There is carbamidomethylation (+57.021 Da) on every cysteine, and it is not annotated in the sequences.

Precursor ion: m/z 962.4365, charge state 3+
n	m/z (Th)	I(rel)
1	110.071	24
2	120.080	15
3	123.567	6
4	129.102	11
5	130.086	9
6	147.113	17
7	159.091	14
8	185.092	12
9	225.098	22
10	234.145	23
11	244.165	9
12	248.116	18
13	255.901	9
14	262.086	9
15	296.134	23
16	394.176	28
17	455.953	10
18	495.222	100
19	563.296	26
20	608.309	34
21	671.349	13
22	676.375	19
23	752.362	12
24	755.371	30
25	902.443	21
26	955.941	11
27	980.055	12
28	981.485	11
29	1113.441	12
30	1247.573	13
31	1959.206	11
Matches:
1) HSAPGLLSM(+15.99)ANSGPSTNGCQFFITCSK | almost certain
Chemical formula: C121H189N35O41S3 | Calculated monoisotopic mass: 2884.2942 Da | Precursor mass error: -2.3 ppm | Intensity explained: 80% | Bond coverage: 13 of 26 | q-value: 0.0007 | Precursor neutral mass: 2884.288 Da | Order taken from the database: H1-S2, P4-L6, S8-A10, N11-N17, G18-Q20
Peak identities:
y4 495.222
y5 608.309
y6 755.371
y3 394.176
b6 563.296
H immonium 110.071
y2 234.145
b3 296.134
b2 225.098
y7 902.443
b7 676.375
y4(2+) 248.116
y1 147.113
F immonium 120.080
y10 1247.573
int(PS) 185.092
y1-18 129.102
b10 981.485
y1-17 130.086
int(TC) 262.086

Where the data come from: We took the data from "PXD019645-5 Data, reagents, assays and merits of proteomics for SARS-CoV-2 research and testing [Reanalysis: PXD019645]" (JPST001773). Cleaved with trypsin. For these measurements the instrument was Orbitrap Fusion Lumos.